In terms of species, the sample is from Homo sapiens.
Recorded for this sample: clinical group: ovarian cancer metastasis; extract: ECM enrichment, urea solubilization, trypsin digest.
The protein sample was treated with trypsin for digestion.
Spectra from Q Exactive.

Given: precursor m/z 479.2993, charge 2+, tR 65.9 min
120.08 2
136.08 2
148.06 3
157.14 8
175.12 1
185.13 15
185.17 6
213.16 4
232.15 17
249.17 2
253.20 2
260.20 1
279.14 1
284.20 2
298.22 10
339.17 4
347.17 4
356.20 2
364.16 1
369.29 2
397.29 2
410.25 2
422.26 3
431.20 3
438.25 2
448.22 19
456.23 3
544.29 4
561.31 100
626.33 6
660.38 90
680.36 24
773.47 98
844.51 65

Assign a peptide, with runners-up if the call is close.
LALVC(cam)ILR (confidence 0.98)

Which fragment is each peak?
a2	157.14
y1	175.12
b2	185.13
LV-CO internal	185.17
LV internal	213.16
ALV internal	284.20
b3	298.22
a4	369.29
b4	397.29
y4-NH3	544.29
y4	561.31
y5	660.38
y6	773.47
y7	844.51

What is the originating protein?
Ras-related GTP-binding protein C (RRAGC, Q9HB90), residues 335 to 342.

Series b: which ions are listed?
b2, b3 and b4.

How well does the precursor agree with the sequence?
Against the calculated m/z of 479.2993, the error is -0.1 ppm.

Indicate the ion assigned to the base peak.
Ion y4 is the peak at m/z 561.31: the last 4 residues (CILR), charge 1+.